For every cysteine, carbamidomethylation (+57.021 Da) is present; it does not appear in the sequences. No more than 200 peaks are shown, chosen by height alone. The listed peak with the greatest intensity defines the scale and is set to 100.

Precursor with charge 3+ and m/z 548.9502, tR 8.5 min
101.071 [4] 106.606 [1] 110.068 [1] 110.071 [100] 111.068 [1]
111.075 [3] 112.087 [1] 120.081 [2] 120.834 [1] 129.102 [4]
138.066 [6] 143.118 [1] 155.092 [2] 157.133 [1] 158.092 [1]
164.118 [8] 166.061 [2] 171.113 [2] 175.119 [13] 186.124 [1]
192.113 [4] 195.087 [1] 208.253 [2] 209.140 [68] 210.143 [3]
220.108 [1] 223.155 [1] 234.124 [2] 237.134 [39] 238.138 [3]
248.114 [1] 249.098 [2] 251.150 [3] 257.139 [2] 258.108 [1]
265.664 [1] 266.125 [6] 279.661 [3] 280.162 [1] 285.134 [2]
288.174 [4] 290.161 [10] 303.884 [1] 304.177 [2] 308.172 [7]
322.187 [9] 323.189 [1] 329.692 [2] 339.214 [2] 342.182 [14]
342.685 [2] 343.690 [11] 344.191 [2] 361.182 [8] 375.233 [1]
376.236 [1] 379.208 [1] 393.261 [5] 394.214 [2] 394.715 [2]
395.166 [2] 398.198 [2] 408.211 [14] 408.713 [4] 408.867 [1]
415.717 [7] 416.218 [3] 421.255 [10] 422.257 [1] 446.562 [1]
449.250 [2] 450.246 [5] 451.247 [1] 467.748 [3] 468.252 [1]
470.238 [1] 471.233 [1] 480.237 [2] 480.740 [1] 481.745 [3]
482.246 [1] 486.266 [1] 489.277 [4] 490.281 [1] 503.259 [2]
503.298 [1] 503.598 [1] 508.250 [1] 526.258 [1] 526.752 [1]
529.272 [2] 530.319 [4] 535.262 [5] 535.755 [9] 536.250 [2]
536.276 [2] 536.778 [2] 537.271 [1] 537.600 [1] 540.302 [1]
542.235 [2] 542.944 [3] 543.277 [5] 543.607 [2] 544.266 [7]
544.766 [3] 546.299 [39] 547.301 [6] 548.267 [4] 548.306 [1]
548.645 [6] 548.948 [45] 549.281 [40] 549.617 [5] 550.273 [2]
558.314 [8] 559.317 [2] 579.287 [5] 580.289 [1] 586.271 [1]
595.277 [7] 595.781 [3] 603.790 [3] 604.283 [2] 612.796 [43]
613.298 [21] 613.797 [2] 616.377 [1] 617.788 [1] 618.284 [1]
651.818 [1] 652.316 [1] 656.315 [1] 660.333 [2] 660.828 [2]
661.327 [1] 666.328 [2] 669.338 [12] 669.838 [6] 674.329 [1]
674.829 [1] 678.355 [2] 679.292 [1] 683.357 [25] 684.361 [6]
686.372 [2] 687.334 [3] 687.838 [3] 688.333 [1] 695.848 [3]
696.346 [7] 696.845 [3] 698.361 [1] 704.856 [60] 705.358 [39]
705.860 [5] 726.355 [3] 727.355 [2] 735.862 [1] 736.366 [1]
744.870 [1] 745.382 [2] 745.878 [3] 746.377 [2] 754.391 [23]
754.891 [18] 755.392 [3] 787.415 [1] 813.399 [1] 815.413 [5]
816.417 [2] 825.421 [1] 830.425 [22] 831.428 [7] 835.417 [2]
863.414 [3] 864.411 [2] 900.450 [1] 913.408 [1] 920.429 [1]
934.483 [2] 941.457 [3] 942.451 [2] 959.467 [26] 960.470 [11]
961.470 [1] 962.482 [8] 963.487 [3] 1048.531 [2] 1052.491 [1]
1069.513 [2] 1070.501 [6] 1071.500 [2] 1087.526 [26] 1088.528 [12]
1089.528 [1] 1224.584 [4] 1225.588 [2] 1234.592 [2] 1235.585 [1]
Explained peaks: 110.071 is immonium H; 209.140 is a2; 704.856 is y12^2; 548.948 is prec^3; 612.796 is y10^2; 549.281 is prec^3+i; 237.134 is b2; 546.299 is y5; 705.358 is y12^2+i; 959.467 is y8; 1087.526 is y9; 683.357 is y6; 754.391 is y13^2; 830.425 is y7; 613.298 is y10^2+i; 754.891 is y13^2+i; 342.182 is y6^2; 408.211 is b7^2; 175.119 is y1; 1088.528 is y9+i; 669.338 is y11^2; 343.690 is b6^2; 960.470 is y8+i; 290.161 is b3-H2O; 421.255 is b4; 535.755 is y9-NH3^2; 322.187 is internal ALH; 558.314 is b5; 361.182 is y3; 962.482 is b8; 308.172 is b3; 831.428 is y7+i; 544.266 is y9^2; 415.717 is y7^2; 696.346 is y12-NH3^2; 669.838 is y11^2+i; 547.301 is y5+i; 266.125 is internal HQ; 1070.501 is y9-NH3; 684.361 is y6+i; 815.413 is b7; 535.262 is y9-H2O^2; 705.860 is y12^2+2i; 543.277 is prec-NH3^3; 549.617 is prec^3+2i; 393.261 is a4; 450.246 is internal ALHQ; 408.713 is b7^2+i; 1224.584 is y10; 489.277 is y4; 530.319 is a5; 101.071 is immonium Q; 210.143 is a2+i; 695.848 is y12-H2O^2; 279.661 is b5^2; 481.745 is b8^2; 111.075 is immonium H+i; 544.766 is y9^2+i; 251.150 is internal LH; 238.138 is b2+i; 745.878 is y13-NH3^2; 416.218 is y7^2+i; 603.790 is y10-H2O^2; 696.845 is y12-NH3^2+i; 941.457 is y8-H2O; 542.944 is prec-H2O^3; 755.392 is y13^2+2i; 963.487 is b8+i; 604.283 is y10-NH3^2; 934.483 is a8; 543.607 is prec-NH3^3+i; 746.377 is y13-NH3^2+i; 342.685 is y6^2+i; 503.259 is y13^3; 1225.588 is y10+i; 1069.513 is y9-H2O; 120.081 is immonium F; 395.166 is internal HQE; 613.797 is y10^2+2i; 542.235 is internal HQEF; 257.139 is internal FH-CO; 816.417 is b7+i; 171.113 is internal VA; 745.382 is y13-H2O^2; 1071.500 is y9-NH3+i; 686.372 is b6; 666.328 is y6-NH3; 660.828 is y11-NH3^2; 480.237 is y8^2; 559.317 is b5+i; 344.191 is b6^2+i; 529.272 is y5-NH3; 285.134 is internal FH; 660.333 is y11-H2O^2; 735.862 is b13^2; 258.108 is internal QE; 422.257 is b4+i; 482.246 is b8^2+i; 787.415 is a7; 112.087 is immonium R-NH3; 471.233 is y8-H2O^2; 1089.528 is y9+2i; 813.399 is y7-NH3; 548.306 is y5+2i; 661.327 is y11-NH3^2+i; 503.598 is y13^3+i; 223.155 is internal LH-CO; 736.366 is b13^2+i; 323.189 is internal ALH+i; 961.470 is y8+2i; 446.562 is y11^3; 158.092 is y1-NH3; 379.208 is internal LHQ; 480.740 is y8^2+i; 195.087 is internal HG; 508.250 is internal LHQE; 143.118 is internal VA-CO; 490.281 is y4+i; 451.247 is internal ALHQ+i; 186.124 is internal GK; 280.162 is b5^2+i; 540.302 is b5-H2O; 470.238 is y12^3
Best candidate: HVALHQEFHGKGER (prob. 99%)
PTMs: none
Calculated monoisotopic mass: 1643.8281 Da
Matched intensity: 88%
Backbone bonds with an ion: 12 of 13
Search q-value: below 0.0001
From protein: Protein FMC1 homolog (FMC1, Q96HJ9)
Position in protein: 76-89
Organism: Homo sapiens
Observed mass: 1643.829 Da

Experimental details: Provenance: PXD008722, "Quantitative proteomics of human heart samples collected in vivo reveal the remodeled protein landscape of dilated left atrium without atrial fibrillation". The sample analysed here came from Homo sapiens. Experimental condition: material: right atrium biopsy; clinical group: mitral valve regurgitation; fraction: 6. The protease used was trypsin. The instrument in this experiment was Q Exactive; ions were fragmented by HCD.